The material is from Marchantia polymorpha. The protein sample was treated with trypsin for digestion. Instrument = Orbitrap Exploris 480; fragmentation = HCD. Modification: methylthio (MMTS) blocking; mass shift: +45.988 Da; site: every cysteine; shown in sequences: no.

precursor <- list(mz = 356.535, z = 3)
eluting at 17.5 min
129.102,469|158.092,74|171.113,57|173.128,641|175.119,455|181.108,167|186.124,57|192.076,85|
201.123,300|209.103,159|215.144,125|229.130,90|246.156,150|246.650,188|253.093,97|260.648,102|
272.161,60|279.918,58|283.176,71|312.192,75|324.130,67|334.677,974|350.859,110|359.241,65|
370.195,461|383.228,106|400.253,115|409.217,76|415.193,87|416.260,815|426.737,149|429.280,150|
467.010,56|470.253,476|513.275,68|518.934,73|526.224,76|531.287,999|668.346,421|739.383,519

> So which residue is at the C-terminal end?
R, arginine.

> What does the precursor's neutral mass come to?
A neutral mass of 1066.583 Da follows from (m/z − 1.00728) × 3.

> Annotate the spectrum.
y1+ (175.12) | y2+ (246.16) | y3+ (359.24) | y4+ (416.26) | y5+ (531.29) | y6+ (668.35) | y6++ (334.68) | y7+ (739.38) | y7++ (370.20) | y8++ (426.74) | y9++ (470.25) | b4+ (400.25) | y1-NH3+ (158.09) | y2-NH3+ (229.13) | y5-H2O+ (513.28) | b3-NH3+ (312.19) | b4-NH3+ (383.23) | b5-NH3++ (260.65) | precursor-NH3+++ (350.86) | GL internal (171.11) | SL-CO internal (173.13) | AH-CO internal (181.11) | SL internal (201.12) | AH internal (209.10) | HD internal (253.09) | SLA internal (272.16) | AHD internal (324.13) | SLAH internal (409.22)

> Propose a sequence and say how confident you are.
KSLAHDGLAR - 0.99

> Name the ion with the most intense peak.
At m/z 531.287: y5+, corresponding to the last 5 residues (DGLAR), charge 1+.